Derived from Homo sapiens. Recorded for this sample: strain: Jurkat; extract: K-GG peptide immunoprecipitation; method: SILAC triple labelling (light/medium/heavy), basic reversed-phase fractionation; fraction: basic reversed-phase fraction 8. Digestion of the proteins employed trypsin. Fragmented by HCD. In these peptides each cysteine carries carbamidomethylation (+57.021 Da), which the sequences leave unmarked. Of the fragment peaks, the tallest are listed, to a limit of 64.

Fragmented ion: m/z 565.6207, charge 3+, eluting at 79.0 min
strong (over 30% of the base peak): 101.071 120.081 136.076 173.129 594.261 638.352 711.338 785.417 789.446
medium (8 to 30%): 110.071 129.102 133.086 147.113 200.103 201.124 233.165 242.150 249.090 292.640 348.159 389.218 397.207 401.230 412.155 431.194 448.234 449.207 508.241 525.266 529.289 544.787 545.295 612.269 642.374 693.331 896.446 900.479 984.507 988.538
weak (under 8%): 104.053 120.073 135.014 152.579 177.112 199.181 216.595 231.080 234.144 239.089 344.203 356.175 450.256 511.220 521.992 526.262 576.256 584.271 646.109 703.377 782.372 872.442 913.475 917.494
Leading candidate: SIM[Oxidation]TYVAQFLQYSK, probability 99%
Molecular formula: C78H119N17O23S
Calculated mass: 1693.8385 Da
Explained intensity: 74%
Bond coverage: 12 of 13
Protein match: Nesprin-2 (SYNE2, Q8WXH0)
Order taken from the database: S1-I2
Identified fragments: 147.113 y1; 234.144 y2; 397.207 y3; 525.266 y4; 638.352 y5; 785.417 y6; 913.475 y7; 984.507 y8; 201.124 b2; 348.159 b3; 449.207 b4; 612.269 b5; 711.338 b6; 782.372 b7; 129.102 y1-H2O; 508.241 y4-NH3; 896.446 y7-NH3; 448.234 y7-H2O++; 431.194 b4-H2O; 594.261 b5-H2O; 693.331 b6-H2O; 173.129 a2; 584.271 a5; 200.103 AQ internal; 231.080 M[Oxidation]T-H2O internal; 242.150 LQ internal; 249.090 M[Oxidation]T internal; 389.218 QFL internal; 412.155 M[Oxidation]TY internal; 511.220 M[Oxidation]TYV internal; 101.071 immonium Q; 104.053 immonium M; 120.081 immonium F; 136.076 immonium Y